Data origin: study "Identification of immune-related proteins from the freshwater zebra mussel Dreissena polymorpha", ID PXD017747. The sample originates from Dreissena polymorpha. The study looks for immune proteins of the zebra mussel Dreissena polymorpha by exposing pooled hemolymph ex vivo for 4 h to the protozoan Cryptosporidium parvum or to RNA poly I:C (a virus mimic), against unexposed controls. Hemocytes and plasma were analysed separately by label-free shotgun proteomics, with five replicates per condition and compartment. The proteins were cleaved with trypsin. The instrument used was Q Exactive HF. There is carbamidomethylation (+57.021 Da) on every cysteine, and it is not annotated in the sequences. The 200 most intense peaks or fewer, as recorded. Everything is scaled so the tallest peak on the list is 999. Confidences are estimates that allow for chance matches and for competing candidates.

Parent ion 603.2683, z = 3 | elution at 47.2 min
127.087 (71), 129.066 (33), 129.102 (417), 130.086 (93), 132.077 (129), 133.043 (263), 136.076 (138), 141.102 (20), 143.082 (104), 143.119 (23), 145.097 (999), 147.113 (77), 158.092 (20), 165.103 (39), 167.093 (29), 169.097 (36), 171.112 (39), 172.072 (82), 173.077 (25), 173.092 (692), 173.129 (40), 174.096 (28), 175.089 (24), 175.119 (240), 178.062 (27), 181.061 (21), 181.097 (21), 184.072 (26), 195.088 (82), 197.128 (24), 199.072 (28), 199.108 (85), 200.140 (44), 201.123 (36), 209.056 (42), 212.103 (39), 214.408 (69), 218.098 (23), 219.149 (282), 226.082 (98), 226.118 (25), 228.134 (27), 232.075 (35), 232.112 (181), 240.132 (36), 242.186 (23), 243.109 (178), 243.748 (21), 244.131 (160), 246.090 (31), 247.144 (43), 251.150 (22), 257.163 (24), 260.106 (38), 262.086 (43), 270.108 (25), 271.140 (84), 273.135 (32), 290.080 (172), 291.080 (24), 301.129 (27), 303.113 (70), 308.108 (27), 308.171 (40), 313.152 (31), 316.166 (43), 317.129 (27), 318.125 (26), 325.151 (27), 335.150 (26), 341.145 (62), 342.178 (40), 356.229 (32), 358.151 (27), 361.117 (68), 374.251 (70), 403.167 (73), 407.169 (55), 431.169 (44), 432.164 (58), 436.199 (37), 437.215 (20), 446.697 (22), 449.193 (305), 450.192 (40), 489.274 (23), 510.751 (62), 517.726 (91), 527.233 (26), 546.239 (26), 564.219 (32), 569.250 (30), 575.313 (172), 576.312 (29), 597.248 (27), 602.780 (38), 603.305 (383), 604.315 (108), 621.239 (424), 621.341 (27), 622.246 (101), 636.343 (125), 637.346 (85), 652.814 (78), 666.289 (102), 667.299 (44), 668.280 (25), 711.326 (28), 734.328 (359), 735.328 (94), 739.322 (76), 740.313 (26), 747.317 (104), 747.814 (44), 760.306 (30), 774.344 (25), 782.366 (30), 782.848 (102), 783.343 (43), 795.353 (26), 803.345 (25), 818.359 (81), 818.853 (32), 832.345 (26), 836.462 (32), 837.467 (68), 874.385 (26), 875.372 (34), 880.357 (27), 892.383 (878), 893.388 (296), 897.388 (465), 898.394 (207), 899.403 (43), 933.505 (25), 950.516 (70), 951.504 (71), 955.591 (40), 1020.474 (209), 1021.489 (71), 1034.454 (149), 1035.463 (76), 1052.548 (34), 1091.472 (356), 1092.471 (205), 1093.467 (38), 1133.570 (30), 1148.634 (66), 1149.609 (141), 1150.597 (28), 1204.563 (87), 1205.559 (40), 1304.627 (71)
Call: TAAACELGHYIGDNCR (0.99)
Share of listed intensity explained: 50% | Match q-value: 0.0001 | Species: Dreissena polymorpha | Precursor neutral mass: 1806.783 Da | Order not fixed by the main ion series: T1-A2, C5-E6
Explained peaks: a2 = 145.097; b2 = 173.092; y7 = 897.388; y5 = 621.239; y6 = 734.328; y9 = 1091.472; y3 = 449.193; imm(C(cam)) = 133.043; y1 = 175.119; y7 isotope = 898.394; y9 isotope = 1092.471; int CE = 290.080; b3 = 244.131; y8 = 1034.454; imm(Y) = 136.076; y12++ = 747.317; int AA = 143.082; y13++ = 782.848; y5 isotope = 622.246; y6 isotope = 735.328; y8++ = 517.726; y10 = 1204.563; int GH = 195.088; y14++ = 818.359; y8 isotope = 1035.463; int CEL = 403.167; int AAC = 303.113; int ACE = 361.117; y3-NH3 = 432.164; y12++ isotope = 747.814; y13++ isotope = 783.343; int CE-CO = 262.086; y7 2nd isotope = 899.403; int LGH = 308.171; y3 isotope = 450.192; y10 isotope = 1205.559; int LG = 171.112; y9 2nd isotope = 1093.467; int AC = 232.075; int HY-CO = 273.135; y4 = 564.219; int GH-CO = 167.093; b2 isotope = 174.096; y7-NH3 = 880.357; int GHY = 358.151; int HY = 301.129; y2 = 335.150; y2-NH3 = 318.125; y9++ = 546.239; b3-H2O = 226.118; b8 = 774.344; int LG-CO = 143.119; y1-NH3 = 158.092; int ELGH = 437.215
Apparently also in the isolation window: NQVAMNPTNTVFDAKR (3+, m/z 602.64): b2 = 243.109; b3 = 342.178; y3 = 374.251; y5 = 636.343; y7 = 836.462